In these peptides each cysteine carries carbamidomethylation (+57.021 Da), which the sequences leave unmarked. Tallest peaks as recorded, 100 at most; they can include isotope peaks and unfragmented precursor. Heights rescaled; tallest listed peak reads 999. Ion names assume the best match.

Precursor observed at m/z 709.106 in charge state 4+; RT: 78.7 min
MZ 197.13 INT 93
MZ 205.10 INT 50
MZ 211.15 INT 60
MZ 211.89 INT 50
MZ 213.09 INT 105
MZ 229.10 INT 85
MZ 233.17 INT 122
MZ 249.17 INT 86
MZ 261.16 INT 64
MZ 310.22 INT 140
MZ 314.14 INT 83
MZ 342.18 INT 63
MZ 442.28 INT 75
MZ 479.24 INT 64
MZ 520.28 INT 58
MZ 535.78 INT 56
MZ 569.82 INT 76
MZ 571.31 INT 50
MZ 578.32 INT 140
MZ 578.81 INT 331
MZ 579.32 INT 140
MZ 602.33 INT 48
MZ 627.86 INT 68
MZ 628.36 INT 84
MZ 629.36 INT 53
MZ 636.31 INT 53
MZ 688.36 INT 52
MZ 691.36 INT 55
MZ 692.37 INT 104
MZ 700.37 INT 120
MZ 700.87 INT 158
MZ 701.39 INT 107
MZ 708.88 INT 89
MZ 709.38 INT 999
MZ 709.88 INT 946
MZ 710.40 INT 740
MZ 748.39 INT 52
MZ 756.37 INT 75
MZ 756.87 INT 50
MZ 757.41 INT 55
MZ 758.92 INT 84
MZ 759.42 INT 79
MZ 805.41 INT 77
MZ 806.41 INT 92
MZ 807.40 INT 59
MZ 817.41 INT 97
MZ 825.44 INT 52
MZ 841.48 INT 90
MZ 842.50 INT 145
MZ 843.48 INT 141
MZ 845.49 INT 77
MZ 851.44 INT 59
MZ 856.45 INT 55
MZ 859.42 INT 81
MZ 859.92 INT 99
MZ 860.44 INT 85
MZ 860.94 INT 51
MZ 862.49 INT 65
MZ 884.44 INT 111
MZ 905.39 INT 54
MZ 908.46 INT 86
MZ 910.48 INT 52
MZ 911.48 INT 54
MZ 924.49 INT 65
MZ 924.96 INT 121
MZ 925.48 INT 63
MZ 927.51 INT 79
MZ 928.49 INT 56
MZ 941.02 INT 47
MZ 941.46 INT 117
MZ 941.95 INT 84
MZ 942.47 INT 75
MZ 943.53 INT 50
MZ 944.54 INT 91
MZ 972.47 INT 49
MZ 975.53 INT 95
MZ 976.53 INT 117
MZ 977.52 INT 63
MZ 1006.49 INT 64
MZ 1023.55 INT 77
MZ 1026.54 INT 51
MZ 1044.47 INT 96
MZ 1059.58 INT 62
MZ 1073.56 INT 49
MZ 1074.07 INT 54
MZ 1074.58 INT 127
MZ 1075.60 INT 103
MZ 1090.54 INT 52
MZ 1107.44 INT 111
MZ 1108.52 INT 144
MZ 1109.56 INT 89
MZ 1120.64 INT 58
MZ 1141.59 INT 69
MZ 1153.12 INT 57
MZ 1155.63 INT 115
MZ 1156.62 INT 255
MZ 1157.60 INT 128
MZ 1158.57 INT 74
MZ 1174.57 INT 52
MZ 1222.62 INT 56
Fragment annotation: {"442.28": "y4", "927.51": "y9", "1141.59": "y11", "571.31": "y11++", "627.86": "y12++", "758.92": "y14++", "691.36": "y20+++", "1107.44": "b13", "910.48": "y9-NH3", "700.37": "y13-H2O++", "700.87": "y13-NH3++", "941.02": "y18-NH3++", "1158.57": "y23-NH3++", "628.36": "y12++ isotope", "759.42": "y14++ isotope"}
Peptide call: GSGDPSSSSSSGNPLVYLDVDANGKPLGR
Probability: 0.90
PTMs: none
Elemental formula: C118H189N35O46
Monoisotopic mass: 2832.3526 Da
Intensity explained: 11%
Bond coverage: 7 of 28
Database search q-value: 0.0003
Species: Homo sapiens
Observed mass: 2832.395 Da
Order not fixed by the main ion series: G1-S9, S10-N13, P14-L15, V16-Y17, D19-V20, D21-K25, P26-R29

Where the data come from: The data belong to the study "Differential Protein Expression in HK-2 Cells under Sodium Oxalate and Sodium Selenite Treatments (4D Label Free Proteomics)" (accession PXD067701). Organism: Homo sapiens. Sample details: strain: HK-2; material: cells. The digest was prepared with trypsin. Acquisition details: instrument Q Exactive, fragmentation HCD.